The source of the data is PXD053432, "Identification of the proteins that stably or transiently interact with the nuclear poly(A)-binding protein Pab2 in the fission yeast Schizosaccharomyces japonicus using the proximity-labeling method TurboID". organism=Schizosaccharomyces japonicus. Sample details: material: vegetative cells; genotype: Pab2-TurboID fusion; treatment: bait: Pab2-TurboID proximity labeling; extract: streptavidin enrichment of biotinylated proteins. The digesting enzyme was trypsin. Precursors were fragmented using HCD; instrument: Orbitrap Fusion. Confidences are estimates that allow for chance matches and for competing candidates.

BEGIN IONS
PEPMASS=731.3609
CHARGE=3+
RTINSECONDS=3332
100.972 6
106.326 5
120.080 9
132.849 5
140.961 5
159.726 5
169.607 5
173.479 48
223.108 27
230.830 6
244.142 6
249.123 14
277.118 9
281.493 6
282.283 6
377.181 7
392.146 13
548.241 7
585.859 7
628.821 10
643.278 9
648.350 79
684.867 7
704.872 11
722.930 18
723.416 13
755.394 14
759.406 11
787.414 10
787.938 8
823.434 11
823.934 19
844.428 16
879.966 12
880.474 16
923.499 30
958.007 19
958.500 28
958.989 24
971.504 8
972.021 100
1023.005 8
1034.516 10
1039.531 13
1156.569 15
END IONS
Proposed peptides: {"FEDIDGFLVGGASLKPEFHN": "strong, 90%"}
Mods: none; Formula: C101H146N24O31; Theoretical neutral mass: 2191.0586 Da; Bond coverage: 9 of 19; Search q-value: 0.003; Species: Schizosaccharomyces japonicus; Observed mass: 2191.061 Da; Residues the ladder does not order: D5-F7, L8-V9, G10-A12, S13-K15, E17-N20
Labelled peaks: 120.080 is immonium F; 249.123 is a2+; 277.118 is b2+; 377.181 is y6-H2O++; 392.146 is b3+; 643.278 is y5+; 684.867 is y13++; 823.934 is b16++; 844.428 is y16++; 958.500 is y18++; 971.504 is y8+; 1023.005 is y19++; 1156.569 is y11+